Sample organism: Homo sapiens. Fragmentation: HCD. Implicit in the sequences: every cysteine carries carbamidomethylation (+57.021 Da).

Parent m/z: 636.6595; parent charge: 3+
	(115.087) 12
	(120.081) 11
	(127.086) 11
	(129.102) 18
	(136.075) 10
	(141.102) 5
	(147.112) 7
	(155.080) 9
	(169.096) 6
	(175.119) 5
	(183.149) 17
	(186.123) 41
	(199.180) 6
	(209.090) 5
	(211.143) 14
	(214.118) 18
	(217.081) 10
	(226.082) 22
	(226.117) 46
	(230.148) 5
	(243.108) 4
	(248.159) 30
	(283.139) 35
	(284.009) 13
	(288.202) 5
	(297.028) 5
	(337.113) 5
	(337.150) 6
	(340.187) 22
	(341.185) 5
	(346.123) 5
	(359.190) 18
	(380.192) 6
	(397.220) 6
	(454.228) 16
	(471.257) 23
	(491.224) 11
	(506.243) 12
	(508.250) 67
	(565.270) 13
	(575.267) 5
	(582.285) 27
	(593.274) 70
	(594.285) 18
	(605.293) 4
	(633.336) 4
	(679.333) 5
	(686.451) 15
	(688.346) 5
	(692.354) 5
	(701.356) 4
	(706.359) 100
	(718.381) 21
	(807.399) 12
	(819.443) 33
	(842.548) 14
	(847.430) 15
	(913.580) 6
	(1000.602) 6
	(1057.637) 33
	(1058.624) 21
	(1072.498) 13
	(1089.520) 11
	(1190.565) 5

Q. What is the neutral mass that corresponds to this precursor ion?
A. Taking the proton mass 1.00728 off the m/z and then multiplying by 3 gives 1906.957 Da.

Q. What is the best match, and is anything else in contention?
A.
1) GPQPQPLENQLLSEETK (prob. 0.99)

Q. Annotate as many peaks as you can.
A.
127.09  a2
129.10  y1-18
147.11  y1
155.08  b2
183.15  internal PL-28
211.14  internal PL
217.08  internal SE
226.12  internal PQ
230.15  y2-18
243.11  internal NQ
248.16  y2
283.14  b3
340.19  internal PLE
346.12  internal SEE
359.19  y3-18
380.19  b4
454.23  internal PLEN
491.22  b5-17
506.24  y4
508.25  b5
575.27  y5-18
582.29  internal PLENQ
593.27  y5
605.29  b6
679.33  internal PQPLEN
688.35  y6-18
692.35  y12-17^2+
701.36  b7-17
706.36  y6
718.38  b7
819.44  y7
847.43  b8
1072.50  b10-17
1089.52  b10

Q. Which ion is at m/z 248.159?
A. Ion y2 is the peak at m/z 248.159: the last 2 residues (TK), charge 1+.